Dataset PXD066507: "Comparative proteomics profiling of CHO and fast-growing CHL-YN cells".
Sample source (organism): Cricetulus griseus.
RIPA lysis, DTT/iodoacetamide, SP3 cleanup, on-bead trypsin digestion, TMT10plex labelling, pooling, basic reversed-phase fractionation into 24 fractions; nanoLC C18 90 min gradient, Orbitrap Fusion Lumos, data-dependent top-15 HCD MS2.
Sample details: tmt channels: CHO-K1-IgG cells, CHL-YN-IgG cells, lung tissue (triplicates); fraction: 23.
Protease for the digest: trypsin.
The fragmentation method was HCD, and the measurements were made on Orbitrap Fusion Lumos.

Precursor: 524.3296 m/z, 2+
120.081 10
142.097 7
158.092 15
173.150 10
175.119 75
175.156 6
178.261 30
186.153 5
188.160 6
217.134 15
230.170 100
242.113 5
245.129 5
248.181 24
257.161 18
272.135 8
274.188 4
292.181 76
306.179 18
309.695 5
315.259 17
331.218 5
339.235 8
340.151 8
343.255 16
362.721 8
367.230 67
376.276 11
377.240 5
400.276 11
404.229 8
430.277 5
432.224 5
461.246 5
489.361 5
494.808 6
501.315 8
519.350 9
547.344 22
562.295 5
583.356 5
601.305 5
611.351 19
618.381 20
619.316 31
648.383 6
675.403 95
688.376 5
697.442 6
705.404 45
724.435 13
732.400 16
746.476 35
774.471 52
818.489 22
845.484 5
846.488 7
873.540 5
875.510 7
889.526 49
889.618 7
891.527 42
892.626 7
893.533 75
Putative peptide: (+229.16)-LGFAGVVR
Match probability: 99%
Other contenders: nothing close
Mods: a TMT 6/10/11-plex tag on the N-terminus | Error: +0.7 ppm | Cleavages seen: 7 of 7 | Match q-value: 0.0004 | From protein: T-complex protein 1 subunit epsilon (Cct5, G3H7K5) | Location: 353-360 | Precursor neutral mass: 1046.645 Da | Stretches of unproven order: none
Interpreted peaks:
m/z 175.12: y1 +R
m/z 274.19: y2 +V
m/z 430.28: y4 +GV
m/z 501.32: y5 +A
m/z 648.38: y6 +F
m/z 705.40: y7 +G
m/z 343.26: b1 +(+229.16)-L
m/z 400.28: b2 +G
m/z 547.34: b3 +F
m/z 618.38: b4 +A
m/z 675.40: b5 +G
m/z 774.47: b6 +V
m/z 873.54: b7 +V
m/z 158.09: y1-NH3
m/z 257.16: y2-NH3
m/z 688.38: y7-NH3
m/z 315.26: a1
m/z 519.35: a3
m/z 746.48: a6
m/z 120.08: immonium F
m/z 230.17: intact tag